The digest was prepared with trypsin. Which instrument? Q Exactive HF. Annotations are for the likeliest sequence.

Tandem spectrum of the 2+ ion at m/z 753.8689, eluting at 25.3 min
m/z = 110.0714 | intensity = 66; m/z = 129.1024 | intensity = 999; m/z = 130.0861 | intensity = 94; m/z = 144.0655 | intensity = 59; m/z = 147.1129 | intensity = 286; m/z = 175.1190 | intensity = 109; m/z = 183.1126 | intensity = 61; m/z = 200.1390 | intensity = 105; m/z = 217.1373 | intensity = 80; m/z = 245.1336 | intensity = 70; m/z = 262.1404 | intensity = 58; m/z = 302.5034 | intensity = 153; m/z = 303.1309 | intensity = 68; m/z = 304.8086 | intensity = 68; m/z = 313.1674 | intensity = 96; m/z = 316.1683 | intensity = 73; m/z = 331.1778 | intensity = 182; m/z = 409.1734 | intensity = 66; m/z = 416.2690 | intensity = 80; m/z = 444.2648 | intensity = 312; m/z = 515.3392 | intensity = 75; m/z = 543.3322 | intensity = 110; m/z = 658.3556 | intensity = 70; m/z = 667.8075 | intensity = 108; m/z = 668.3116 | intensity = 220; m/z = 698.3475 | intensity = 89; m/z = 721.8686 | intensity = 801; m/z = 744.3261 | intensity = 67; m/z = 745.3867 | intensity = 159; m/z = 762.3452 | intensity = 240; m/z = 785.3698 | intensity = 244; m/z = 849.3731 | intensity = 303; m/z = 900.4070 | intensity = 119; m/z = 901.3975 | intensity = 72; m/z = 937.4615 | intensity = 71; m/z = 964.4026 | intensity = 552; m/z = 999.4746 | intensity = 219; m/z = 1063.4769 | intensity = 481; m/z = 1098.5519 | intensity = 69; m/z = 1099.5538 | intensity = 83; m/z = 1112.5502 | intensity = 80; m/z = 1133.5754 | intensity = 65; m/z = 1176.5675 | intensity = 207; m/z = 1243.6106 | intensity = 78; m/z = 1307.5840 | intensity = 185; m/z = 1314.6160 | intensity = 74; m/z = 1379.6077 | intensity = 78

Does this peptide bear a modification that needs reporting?
Yes, it is modified: oxidation on M12.

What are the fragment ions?
129.1024 is y1-H2O | 130.0861 is y1-NH3 | 147.1129 is y1 | 183.1126 is b2-NH3 | 200.1390 is b2 | 217.1373 is int(ML-CO) | 245.1336 is int(ML) | 262.1404 is y2 | 313.1674 is b3-H2O | 316.1683 is int(AML) | 331.1778 is b3 | 409.1734 is y3 | 416.2690 is a4 | 444.2648 is b4 | 515.3392 is a5 | 543.3322 is b5 | 658.3556 is b6 | 698.3475 is y7-CH4SO | 721.8686 is precursor-CH4SO^2+ | 744.3261 is y7-H2O | 745.3867 is b7 | 762.3452 is y7 | 849.3731 is y8 | 900.4070 is y9-CH4SO | 964.4026 is y9 | 999.4746 is y10-CH4SO | 1063.4769 is y10 | 1098.5519 is b11 | 1099.5538 is b11 isotope | 1112.5502 is y11-CH4SO | 1176.5675 is y11 | 1307.5840 is y12

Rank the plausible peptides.
KAMLVDSPNAAM(ox)DK
Conf.: 99%

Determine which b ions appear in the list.
b2, b3, b4, b5, b6, b7 and b11.

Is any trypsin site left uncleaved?
missed=1; after K1.

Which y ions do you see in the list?
y1, y2, y3, y7, y8, y9, y10, y11 and y12.